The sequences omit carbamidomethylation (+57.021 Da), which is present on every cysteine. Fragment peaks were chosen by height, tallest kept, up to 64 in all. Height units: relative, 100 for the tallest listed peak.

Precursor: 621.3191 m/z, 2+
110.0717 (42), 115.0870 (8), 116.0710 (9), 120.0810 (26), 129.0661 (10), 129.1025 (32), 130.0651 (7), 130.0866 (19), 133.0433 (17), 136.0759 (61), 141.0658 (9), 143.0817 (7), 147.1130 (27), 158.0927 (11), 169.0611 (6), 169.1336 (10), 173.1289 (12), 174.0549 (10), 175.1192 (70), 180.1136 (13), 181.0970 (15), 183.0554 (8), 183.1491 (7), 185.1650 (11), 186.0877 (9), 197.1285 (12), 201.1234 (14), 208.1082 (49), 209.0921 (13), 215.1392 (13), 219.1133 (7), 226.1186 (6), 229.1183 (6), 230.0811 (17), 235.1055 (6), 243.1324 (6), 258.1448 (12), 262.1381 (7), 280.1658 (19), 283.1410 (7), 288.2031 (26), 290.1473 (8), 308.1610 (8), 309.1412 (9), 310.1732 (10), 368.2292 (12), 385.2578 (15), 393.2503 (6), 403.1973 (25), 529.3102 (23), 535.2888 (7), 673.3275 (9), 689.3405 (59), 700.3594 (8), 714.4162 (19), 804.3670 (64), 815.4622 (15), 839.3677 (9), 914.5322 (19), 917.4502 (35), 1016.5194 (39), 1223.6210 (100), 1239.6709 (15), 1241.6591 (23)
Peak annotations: 175.1192 -> y(1)+ +R, 288.2031 -> y(2)+ +I, 385.2578 -> y(3)+ +P, 529.3102 -> y(5)+ +GS, 689.3405 -> y(6)+ +C, 804.3670 -> y(7)+ +D, 917.4502 -> y(8)+ +L, 1016.5194 -> y(9)+ +V, 226.1186 -> b(2)+ +QP, 158.0927 -> y(1)-NH3+, 368.2292 -> y(3)-NH3+, 208.1082 -> b(2)-H2O+, 209.0921 -> b(2)-NH3+, 308.1610 -> b(3)-NH3+, 535.2888 -> b(5)-H2O+, 839.3677 -> b(8)-H2O+, 133.0433 -> Imm-C(cam)
Ranking: {"QPVLDCGSPIR": "99%"}
Mods: only the fixed ones | Chemical formula: C52H88N16O17S | Calculated mass: 1240.6234 Da | Mass error: +0.2 ppm | Share of listed intensity explained: 38% | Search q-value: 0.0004 | Precursor neutral mass: 1240.624 Da | Cleavage: one end was not made by the enzyme | Order not shown by the fragments: Q1-P2, G7-S8

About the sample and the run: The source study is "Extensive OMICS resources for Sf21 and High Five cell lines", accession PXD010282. Organisms in this study: Spodoptera frugiperda and Trichoplusia ni. Sample conditions: strain: Sf21; material: cells; extract: tryptic peptides, high pH reversed-phase prefractionated; method: MaxQuant Andromeda peak list, HCD FTMS. Enzyme: trypsin. These are deconvoluted peaks, so an ion of higher charge, the precursor included, can appear at its 1+ m/z.